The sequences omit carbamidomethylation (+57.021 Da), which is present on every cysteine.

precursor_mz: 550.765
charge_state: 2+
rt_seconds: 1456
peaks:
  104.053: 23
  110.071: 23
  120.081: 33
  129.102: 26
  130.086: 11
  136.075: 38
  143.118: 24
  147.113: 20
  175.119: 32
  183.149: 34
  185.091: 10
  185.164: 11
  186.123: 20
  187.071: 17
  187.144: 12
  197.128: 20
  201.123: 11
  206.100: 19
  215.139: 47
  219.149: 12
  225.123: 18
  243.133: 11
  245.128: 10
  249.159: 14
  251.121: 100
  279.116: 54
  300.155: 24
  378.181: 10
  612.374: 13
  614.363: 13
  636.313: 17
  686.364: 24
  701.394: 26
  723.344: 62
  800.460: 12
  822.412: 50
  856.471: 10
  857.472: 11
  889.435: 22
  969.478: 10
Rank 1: MFVSSAMATR (very strong)
Mods: none | Monoisotopic mass: 1099.5154 Da | Share of listed intensity explained: 41% | Bond coverage: 5 of 9 | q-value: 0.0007 | Specificity: one end was not made by the enzyme | Order not shown by the fragments: S5-T9
Matched peaks: y1 at 175.119, y6 at 636.313, y7 at 723.344, y8 at 822.412, y9 at 969.478, b2 at 279.116, b3 at 378.181, a2 at 251.121, imm(M) at 104.053, imm(F) at 120.081

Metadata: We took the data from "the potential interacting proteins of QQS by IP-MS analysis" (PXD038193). Sample: Arabidopsis thaliana. Experimental condition: material: anthers; time: flower stage 12-15; genotype: QQS overexpression (35S:QQS-Flag); extract: anti-FLAG immunoprecipitation. The sample was digested using trypsin. Fragmentation by HCD; spectra measured on LTQ.